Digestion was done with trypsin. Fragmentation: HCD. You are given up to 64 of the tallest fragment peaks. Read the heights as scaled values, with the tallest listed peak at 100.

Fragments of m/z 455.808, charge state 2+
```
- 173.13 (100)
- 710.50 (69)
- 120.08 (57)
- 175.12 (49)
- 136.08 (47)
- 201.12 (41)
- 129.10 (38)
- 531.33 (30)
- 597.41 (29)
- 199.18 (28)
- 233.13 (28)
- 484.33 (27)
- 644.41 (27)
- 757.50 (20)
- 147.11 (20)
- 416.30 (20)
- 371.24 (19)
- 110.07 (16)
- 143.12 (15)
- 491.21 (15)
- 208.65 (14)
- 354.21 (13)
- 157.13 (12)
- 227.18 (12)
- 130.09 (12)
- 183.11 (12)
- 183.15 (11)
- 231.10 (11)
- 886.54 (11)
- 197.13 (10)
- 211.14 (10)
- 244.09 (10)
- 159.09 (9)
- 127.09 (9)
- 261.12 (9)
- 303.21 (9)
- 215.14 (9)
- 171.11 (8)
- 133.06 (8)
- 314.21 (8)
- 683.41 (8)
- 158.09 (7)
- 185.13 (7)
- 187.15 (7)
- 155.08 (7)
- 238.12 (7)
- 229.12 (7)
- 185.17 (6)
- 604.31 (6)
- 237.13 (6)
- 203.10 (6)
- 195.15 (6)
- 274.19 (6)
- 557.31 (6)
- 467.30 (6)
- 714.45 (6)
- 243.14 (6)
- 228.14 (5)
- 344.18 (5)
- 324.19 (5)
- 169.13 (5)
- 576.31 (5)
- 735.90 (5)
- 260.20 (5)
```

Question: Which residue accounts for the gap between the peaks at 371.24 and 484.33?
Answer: The gap amounts to 113.09; the matching residue is leucine or isoleucine (L/I) at residue mass 113.08.

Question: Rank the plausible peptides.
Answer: TVLILPVR [secure, 99%]

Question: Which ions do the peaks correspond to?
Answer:
  175.12 y1
  274.19 y2
  371.24 y3
  484.33 y4
  597.41 y5
  710.50 y6
  201.12 b2
  314.21 b3
  158.09 y1-NH3
  354.21 y3-NH3
  467.30 y4-NH3
  183.11 b2-H2O
  173.13 a2
Likely interfering peptide: LPYTEILDLKR [z=3] - b2 211.14, y2 303.21, y3 416.30, y4 531.33, y5 644.41, y6 757.50, y7 886.54